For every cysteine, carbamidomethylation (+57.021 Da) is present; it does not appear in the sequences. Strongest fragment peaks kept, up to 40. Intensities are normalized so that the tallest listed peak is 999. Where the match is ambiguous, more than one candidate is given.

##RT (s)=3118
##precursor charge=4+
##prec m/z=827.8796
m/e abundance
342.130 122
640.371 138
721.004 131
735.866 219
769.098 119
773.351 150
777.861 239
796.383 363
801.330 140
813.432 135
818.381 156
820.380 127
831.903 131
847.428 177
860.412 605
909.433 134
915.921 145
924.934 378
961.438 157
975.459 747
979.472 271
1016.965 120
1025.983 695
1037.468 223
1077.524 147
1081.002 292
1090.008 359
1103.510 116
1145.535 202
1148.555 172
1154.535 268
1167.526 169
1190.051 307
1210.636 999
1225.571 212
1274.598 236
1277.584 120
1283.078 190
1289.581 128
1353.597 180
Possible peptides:
1) VTPETSEDAAEQTTEGAGKEEATETAGREEGK [99%]
Backbone bonds with an ion: 15 of 31
Protein match: Long-chain fatty acid CoA ligase, putative (BN1205_103635, V4YTZ2)
Organism: Toxoplasma gondii
Observed mass: 3307.489 Da
Ion assignments: 847.428 (y8), 1077.524 (y10), 1148.555 (y11), 796.383 (y15^2), 831.903 (y16^2), 860.412 (y17^2), 924.934 (y18^2), 975.459 (y19^2), 1025.983 (y20^2), 1090.008 (y21^2), 1154.535 (y22^2), 1190.051 (y23^2), 1225.571 (y24^2), 1283.078 (y25^2), 961.438 (y28^3), 915.921 (y18-18^2), 1081.002 (y21-18^2), 1145.535 (y22-18^2), 1103.510 (parent^3)

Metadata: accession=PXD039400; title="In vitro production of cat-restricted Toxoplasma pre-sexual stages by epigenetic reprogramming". Species in the dataset: Homo sapiens and Toxoplasma gondii RH. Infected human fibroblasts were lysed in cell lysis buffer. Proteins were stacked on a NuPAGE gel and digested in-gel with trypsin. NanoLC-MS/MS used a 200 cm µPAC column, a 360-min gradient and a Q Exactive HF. Digestion enzyme: trypsin. Acquisition was done on Q Exactive HF.